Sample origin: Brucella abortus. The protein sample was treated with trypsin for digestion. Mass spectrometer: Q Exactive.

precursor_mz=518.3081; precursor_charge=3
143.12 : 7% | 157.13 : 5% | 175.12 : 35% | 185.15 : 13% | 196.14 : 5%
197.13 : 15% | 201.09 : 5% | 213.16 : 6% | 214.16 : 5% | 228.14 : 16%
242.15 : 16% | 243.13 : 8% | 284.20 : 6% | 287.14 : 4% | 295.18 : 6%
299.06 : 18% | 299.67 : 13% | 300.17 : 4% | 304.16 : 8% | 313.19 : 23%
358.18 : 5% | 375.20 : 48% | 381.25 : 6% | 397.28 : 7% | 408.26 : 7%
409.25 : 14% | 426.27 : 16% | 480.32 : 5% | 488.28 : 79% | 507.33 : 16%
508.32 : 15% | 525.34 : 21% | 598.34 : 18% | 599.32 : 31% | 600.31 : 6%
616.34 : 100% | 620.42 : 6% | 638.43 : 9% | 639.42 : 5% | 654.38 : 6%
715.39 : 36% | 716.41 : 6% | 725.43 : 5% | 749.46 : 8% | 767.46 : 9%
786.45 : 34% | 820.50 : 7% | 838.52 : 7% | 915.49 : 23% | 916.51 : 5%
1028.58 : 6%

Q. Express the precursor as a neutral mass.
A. Computed: 1551.902 Da. Method: (m/z − 1.00728) × 3.

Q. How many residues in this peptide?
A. 14 amino acid residues.

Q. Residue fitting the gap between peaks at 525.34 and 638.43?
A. Gap of 113.09 observed, consistent with residue mass 113.08 for leucine or isoleucine (L/I).

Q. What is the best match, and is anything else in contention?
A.
  QLAIVLEAVQLAER [firm]

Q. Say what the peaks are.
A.
616.34 y5
488.28 y4
375.20 y3
175.12 y1
786.45 y7
599.32 y5-17
313.19 b3
915.49 y8
525.34 b5
598.34 y5-18
228.14 internal VQ
426.27 b4
507.33 b5-18
242.15 b2
508.32 b5-17
409.25 b4-17
299.67 y5-18^2
638.43 b6
304.16 y2
749.46 b7-18
243.13 internal LE
408.26 b4-18
397.28 internal LAIV
820.50 b8-18
1028.58 y9
284.20 internal AIV
213.16 internal IV
295.18 b3-18
620.42 b6-18
201.09 internal EA
214.16 a2
358.18 y3-17
287.14 y2-17

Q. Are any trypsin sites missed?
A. None.

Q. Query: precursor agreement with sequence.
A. Error +2.6 ppm vs. calculated m/z 518.3068.

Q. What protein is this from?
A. Small ribosomal subunit protein uS4 (rpsD, Q57DS5), residues 149 to 162.